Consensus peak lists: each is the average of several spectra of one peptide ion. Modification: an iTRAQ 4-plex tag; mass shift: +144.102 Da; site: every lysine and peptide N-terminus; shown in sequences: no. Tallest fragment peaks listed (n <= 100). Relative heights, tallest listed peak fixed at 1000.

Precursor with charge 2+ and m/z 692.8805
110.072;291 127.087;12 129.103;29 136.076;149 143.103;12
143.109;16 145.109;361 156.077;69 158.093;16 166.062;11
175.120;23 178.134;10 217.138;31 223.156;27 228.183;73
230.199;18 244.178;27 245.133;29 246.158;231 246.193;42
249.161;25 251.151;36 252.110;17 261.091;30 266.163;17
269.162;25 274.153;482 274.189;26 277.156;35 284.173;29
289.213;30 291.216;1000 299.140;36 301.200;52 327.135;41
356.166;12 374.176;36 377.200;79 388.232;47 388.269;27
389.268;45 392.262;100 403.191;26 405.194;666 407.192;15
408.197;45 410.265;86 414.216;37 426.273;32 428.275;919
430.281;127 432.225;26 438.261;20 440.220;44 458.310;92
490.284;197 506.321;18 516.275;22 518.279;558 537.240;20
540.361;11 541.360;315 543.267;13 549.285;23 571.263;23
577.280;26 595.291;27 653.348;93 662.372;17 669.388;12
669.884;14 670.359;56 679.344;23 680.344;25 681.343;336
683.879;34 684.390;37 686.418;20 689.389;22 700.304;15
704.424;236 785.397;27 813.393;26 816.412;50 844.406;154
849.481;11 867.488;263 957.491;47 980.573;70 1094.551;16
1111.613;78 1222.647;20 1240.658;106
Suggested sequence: EMIYYLHK (very strong)
Molecular formula: C60[13C]6H101N13[15N]2O15S | From protein: Merozoite surface protein 1 (MSP1, Q8I0U8) | Residues: 883-890 | Protein's organism: Plasmodium falciparum | Residues whose order the peaks leave open: none
Assigned peaks:
291.216 y1+
428.275 y2+
541.360 y3+
704.424 y4+
867.488 y5+
980.573 y6+
1111.613 y7+
274.153 b1+
405.194 b2+
518.279 b3+
681.343 b4+
844.406 b5+
957.491 b6+
1094.551 b7+
274.189 y1-NH3+
410.265 y2-H2O+
686.418 y4-H2O+
246.158 a1+
377.200 a2+
490.284 a3+
653.348 a4+
816.412 a5+
683.879 precursor-H2O++
217.138 int MI-CO
223.156 int LH-CO
245.133 int MI
249.161 int IY-CO
251.151 int LH
277.156 int IY
299.140 int YY-CO
327.135 int YY
408.197 int MIY
414.216 int YLH
440.220 int IYY
571.263 int MIYY
577.280 int YYLH
110.072 immonium H
136.076 immonium Y
145.109 whole tag
684.390 precursor-H2O++ M+1

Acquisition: organism=Plasmodium falciparum. Fragmentation by HCD.